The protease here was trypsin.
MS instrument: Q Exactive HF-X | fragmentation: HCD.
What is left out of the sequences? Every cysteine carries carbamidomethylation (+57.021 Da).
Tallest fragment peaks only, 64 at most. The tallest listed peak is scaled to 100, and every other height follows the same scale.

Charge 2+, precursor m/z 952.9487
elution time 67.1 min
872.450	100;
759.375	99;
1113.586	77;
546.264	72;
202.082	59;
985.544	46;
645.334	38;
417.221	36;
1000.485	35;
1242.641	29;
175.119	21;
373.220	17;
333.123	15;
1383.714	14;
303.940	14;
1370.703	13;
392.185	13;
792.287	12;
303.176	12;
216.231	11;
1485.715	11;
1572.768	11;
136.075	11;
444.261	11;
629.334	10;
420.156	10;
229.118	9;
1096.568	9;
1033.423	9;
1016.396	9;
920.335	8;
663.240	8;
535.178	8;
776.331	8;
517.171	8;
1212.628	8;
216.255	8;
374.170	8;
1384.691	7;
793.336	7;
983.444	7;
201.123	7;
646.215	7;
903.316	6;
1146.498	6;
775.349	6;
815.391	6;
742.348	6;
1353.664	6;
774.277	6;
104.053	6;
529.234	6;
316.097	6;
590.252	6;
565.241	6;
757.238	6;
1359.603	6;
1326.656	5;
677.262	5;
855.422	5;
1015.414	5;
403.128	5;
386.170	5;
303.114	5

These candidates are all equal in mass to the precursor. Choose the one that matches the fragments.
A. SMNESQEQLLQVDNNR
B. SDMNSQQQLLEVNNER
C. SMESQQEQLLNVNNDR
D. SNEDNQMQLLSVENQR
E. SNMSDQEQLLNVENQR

E
Ion matches (b and y): 4 for A, 5 for B, 1 for C, 7 for D and 23 for E.

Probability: 99%
Assignments:
m/z 104.053: imm M
m/z 175.119: y1
m/z 201.123: int(VE-CO)
m/z 202.082: b2
m/z 229.118: int(VE)
m/z 303.176: y2
m/z 316.097: b3-NH3
m/z 333.123: b3
m/z 386.170: int(QEQ)
m/z 403.128: b4-NH3
m/z 417.221: y3
m/z 420.156: b4
m/z 517.171: b5-H2O
m/z 529.234: y4-NH3
m/z 535.178: b5
m/z 546.264: y4
m/z 645.334: y5
m/z 646.215: b6-NH3
m/z 663.240: b6
m/z 742.348: y6-NH3
m/z 759.375: y6
m/z 774.277: b7-H2O
m/z 792.287: b7
m/z 855.422: y7-NH3
m/z 872.450: y7
m/z 903.316: b8-NH3
m/z 920.335: b8
m/z 985.544: y8
m/z 1015.414: b9-H2O
m/z 1016.396: b9-NH3
m/z 1033.423: b9
m/z 1096.568: y9-NH3
m/z 1113.586: y9
m/z 1146.498: b10
m/z 1242.641: y10
m/z 1353.664: y11-NH3
m/z 1359.603: b12
m/z 1370.703: y11
m/z 1485.715: y12
m/z 1572.768: y13